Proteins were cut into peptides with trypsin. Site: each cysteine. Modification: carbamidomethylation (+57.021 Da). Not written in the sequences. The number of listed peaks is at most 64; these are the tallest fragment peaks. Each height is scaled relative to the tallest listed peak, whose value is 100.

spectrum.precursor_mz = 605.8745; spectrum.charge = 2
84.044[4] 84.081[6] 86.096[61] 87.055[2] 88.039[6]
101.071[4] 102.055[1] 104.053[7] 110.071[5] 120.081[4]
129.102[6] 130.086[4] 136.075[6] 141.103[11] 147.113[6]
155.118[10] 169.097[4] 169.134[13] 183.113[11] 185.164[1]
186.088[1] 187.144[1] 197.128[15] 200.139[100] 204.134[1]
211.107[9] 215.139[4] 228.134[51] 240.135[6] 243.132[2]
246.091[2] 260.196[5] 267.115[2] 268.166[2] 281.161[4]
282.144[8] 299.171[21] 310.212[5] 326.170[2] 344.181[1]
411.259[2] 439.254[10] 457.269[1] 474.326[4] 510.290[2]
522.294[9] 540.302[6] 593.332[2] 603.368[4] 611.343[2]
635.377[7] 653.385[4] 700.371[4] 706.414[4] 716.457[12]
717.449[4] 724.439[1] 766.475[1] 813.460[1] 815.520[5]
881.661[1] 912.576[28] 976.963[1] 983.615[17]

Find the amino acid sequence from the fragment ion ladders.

From precursor m/z 605.8745 and charge 2+, the neutral mass comes to 1209.734 Da.

y series | from C-terminus | start H2O + H+ (19.018):
y1 147.113: +128.095 = K
y2 260.196: +113.083 = L/I
y4 474.326: +214.130 = possibly L/I + T (order not shown)
y5 603.368: +129.042 = E
y6 716.457: +113.089 = L/I
y7 815.520: +99.063 = V
y8 912.576: +97.056 = P
y9 983.615: +71.039 = A
Between the last y ion and the whole peptide (MH+): 227.13 = possibly A + R, or L/I + N, or Q + V (order not shown)

b ladder as read from the N-terminus, with a proton (1.007) as the base:
b2 228.134: +227.127 = possibly A + R, or L/I + N, or Q + V (order not shown)
b3 299.171: +71.037 = A

Reading, N- to C-terminus: [227.127 Da]APVLE[214.130 Da]LK (unresolved stretches are given as masses). Read L as L or I.

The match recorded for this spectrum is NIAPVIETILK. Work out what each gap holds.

227.127 = NI (calculated 227.127)
214.130 = TI (calculated 214.132)
Peptide mass: 1209.733 Da (calculated).

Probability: 0.99
Labelled peaks: a2 = 200.139, imm L/I = 86.096, b2 = 228.134, y8 = 912.576, b3 = 299.171, y9 = 983.615, int PV = 197.128, int PV-CO = 169.134, y6 = 716.457, int AP-CO = 141.103, int PVIE = 439.254, b2-NH3 = 211.107, b3-NH3 = 282.144, int PVIET = 540.302, imm K-NH3 = 84.081, y1-H2O = 129.102, y1 = 147.113, int PVI = 310.212, y2 = 260.196, y7 = 815.520, int AP = 169.097, y4 = 474.326, int PVIETI = 653.385, y5 = 603.368, imm E-H2O = 84.044, int TI = 215.139, y1-NH3 = 130.086, b3-H2O = 281.161, a1 = 87.055, int IET-H2O = 326.170, int IE = 243.132, int APV = 268.166, int IET = 344.181, int IETI = 457.269, int TI-CO = 187.144, imm E = 102.055